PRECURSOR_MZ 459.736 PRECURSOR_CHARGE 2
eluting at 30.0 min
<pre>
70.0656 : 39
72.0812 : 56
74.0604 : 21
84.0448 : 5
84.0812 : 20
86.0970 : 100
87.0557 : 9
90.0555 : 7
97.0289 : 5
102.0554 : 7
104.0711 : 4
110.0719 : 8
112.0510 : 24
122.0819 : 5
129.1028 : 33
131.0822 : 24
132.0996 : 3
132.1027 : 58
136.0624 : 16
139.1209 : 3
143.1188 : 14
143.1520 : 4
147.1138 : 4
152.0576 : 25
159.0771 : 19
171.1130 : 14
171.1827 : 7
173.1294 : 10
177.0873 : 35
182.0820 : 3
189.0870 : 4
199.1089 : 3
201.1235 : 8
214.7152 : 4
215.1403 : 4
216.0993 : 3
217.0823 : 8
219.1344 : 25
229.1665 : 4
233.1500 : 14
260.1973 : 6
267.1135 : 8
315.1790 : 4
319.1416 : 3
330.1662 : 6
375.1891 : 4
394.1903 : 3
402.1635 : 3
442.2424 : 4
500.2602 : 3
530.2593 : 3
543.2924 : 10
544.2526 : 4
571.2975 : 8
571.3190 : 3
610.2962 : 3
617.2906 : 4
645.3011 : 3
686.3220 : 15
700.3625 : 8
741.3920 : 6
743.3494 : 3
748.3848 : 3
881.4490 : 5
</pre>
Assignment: SARQGADTL (99%)
Chemical formula: C36H63N13O15 | Theoretical neutral mass: 917.4567 Da | Intensity explained: 36% | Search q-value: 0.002 | Precursor neutral mass: 917.457 Da
Annotated peaks: 74.0604 is immonium T; 84.0448 is immonium Q-NH3; 86.0970 is immonium L/I; 131.0822 is a2; 132.1027 is y1; 159.0771 is b2; 215.1403 is y2-H2O; 233.1500 is y2; 315.1790 is b3; 330.1662 is y3-H2O; 394.1903 is b8 2+; 500.2602 is b5; 571.2975 is b6; 686.3220 is b7

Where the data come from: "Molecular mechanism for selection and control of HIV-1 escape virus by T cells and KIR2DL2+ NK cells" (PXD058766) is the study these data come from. Species in the dataset: Homo sapiens and Human immunodeficiency virus 1. Conditions of this sample: strain: CD4.221-C*12:02; material: B lymphoblastoid cells; treatment: HIV-1 NL4-3 PolV472A infection; genotype: virus Pol V472A mutant; time: 3 days post infection; extract: HLA class I peptides (W6/32 immunoprecipitation); fraction: odd fraction pool. No digest: the peptides were measured without adding a protease. The data come from Q Exactive HF.